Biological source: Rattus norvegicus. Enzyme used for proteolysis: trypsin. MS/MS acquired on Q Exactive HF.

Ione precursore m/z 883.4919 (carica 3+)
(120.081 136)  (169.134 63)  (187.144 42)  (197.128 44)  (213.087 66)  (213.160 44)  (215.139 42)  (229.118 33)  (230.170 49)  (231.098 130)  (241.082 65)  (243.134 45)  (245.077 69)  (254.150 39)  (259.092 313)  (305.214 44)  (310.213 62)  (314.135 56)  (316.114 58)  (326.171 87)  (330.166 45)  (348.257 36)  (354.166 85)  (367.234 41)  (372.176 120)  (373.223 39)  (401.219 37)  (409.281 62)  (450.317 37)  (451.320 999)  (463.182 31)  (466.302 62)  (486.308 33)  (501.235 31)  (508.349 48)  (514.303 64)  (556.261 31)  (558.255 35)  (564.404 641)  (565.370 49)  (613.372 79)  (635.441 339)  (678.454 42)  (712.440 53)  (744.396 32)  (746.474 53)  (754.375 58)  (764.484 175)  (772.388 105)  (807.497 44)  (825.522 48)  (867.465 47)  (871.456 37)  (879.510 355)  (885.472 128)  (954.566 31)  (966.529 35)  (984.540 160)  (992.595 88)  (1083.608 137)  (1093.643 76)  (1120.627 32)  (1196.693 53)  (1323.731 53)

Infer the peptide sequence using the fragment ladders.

Precursor m/z 883.4919 at 3+ works out to 2647.454 Da neutral mass.

The y ions, taken from the C-terminus, build up from water plus a proton (19.018):
y1 451.320: +432.302 = K(+304.21)
y2 564.404: +113.084 = L/I
y3 635.441: +71.037 = A
y4 764.484: +129.043 = E
y5 879.510: +115.026 = D
y6 992.595: +113.085 = L/I
y7 1093.643: +101.048 = T
y9 1323.731: +230.088 = a gap that could be E + T
Going from the last y ion to the whole peptide (MH+): 1324.73 = a gap of unknown composition

b series, read from the N-terminus, starting from a proton (1.007):
b2 259.092: +258.085 = maybe E + E
b3 372.176: +113.084 = L/I
b(n) 772.388: +400.212 = a gap of unknown composition
b(n) 885.472: +113.084 = L/I
b(n) 984.540: +99.068 = V
b(n) 1083.608: +99.068 = V
b(n) 1196.693: +113.085 = L/I

Joining the ladders at b 1196.693 and y 1323.731: 129.04 = E

Result: [gap 258.085]L[gap 400.212]LVVLE[gap 230.088]TLDEALK(+304.21), incomplete where a mass is shown. L is written for L/I.

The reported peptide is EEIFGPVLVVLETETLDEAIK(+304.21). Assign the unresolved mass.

The gap of 258.085 is EE, calculated 258.085.
The gap of 400.212 is FGPV, calculated 400.211.
The gap of 230.088 is TE, calculated 230.090.
Its calculated mass is 2647.453 Da, and the precursor gives 2647.454.

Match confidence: 0.99
Peak labels: {"y1": 451.320, "y2": 564.404, "y3": 635.441, "y4": 764.484, "y5": 879.510, "y6": 992.595, "y7": 1093.643, "y9": 1323.731, "b2": 259.092, "b3": 372.176, "b7": 772.388, "b8": 885.472, "b9": 984.540, "b10": 1083.608, "b11": 1196.693, "y4-18": 746.474, "b2-18": 241.082, "b3-18": 354.166, "b4-18": 501.235, "b5-18": 558.255, "b7-18": 754.375, "b8-18": 867.465, "b9-18": 966.529, "a2": 231.098, "a7": 744.396, "PV-28 internal": 169.134, "TL-28 internal": 187.144, "PV internal": 197.128, "VL internal": 213.160, "TL internal": 215.139, "LD internal": 229.118, "EI internal": 243.134, "DE internal": 245.077, "GPV internal": 254.150, "PVL internal": 310.213, "DEA internal": 316.114, "TLD internal": 330.166, "GPVL internal": 367.234, "FGPV internal": 401.219, "PVLV internal": 409.281, "PVLVV internal": 508.349, "Imm-F": 120.081, "whole tag": 305.214}